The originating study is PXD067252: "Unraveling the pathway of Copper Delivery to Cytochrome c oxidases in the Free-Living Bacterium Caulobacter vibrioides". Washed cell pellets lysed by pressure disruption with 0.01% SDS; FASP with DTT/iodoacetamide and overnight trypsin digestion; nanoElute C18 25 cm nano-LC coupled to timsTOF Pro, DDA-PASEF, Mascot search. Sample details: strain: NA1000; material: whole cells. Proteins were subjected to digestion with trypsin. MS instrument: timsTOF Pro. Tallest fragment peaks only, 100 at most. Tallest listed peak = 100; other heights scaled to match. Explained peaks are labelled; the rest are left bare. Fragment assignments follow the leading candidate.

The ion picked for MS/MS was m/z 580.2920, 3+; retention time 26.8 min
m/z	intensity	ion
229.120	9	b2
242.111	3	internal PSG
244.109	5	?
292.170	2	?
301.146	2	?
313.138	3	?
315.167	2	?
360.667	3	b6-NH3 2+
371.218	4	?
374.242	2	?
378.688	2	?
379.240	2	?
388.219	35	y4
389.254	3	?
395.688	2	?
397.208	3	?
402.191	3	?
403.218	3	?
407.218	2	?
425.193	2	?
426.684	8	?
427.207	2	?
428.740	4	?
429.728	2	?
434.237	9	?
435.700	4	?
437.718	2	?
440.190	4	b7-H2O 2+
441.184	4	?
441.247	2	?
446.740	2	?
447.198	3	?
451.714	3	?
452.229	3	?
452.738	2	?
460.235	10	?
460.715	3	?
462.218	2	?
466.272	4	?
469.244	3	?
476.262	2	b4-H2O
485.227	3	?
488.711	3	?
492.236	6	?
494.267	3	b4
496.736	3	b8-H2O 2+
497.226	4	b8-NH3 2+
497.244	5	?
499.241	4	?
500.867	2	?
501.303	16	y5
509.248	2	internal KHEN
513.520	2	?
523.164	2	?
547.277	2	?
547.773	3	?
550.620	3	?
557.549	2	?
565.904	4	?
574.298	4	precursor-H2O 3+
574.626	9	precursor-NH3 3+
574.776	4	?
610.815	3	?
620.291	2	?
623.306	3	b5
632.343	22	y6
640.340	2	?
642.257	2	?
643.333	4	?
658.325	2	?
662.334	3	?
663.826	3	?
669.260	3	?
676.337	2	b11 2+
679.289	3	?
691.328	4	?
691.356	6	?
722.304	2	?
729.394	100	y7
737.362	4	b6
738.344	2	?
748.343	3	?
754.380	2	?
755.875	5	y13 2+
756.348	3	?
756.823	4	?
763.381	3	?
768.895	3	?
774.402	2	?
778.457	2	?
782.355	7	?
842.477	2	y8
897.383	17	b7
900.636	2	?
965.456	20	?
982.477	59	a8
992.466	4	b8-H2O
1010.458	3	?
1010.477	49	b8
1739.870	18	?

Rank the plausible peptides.
VEKHENC[Carbamidomethyl]LPMIPSGK
Estimated probability: 0.99

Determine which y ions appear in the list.
y4, y5, y6, y7, y8 and y13.